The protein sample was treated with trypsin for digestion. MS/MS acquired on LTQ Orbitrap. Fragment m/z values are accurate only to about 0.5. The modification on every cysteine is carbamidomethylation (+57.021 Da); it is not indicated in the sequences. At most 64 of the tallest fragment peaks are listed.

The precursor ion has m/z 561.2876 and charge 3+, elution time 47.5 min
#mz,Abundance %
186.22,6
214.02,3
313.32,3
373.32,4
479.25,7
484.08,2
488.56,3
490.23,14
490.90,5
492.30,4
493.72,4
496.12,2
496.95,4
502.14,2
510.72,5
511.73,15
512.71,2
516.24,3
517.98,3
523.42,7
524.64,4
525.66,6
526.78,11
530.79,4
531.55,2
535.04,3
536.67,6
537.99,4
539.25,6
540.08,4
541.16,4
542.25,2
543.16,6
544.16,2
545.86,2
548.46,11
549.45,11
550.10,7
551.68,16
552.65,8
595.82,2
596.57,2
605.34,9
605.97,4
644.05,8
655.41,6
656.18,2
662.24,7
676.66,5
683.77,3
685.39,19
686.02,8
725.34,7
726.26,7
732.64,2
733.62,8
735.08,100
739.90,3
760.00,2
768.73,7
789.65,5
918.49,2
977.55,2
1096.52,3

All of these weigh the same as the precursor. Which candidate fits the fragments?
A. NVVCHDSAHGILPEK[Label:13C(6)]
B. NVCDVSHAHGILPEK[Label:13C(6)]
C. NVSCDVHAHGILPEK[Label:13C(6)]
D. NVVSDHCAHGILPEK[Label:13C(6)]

A: NVVCHDSAHGILPEK[Label:13C(6)]. Totals of matched b and y ions: 13 for A, 8 for B, 8 for C and 11 for D.

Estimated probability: 0.99
Peak annotations:
214.02  b(2)
313.32  b(3)
479.25  y(9) 2+
490.23  y(13) 3+
492.30  y(4)
536.67  y(10) 2+
539.25  b(10) 2+
595.82  b(11) 2+
605.34  y(5) or y(11) 2+
662.24  y(6)
685.39  y(12) 2+
725.34  b(6)
735.08  y(13) 2+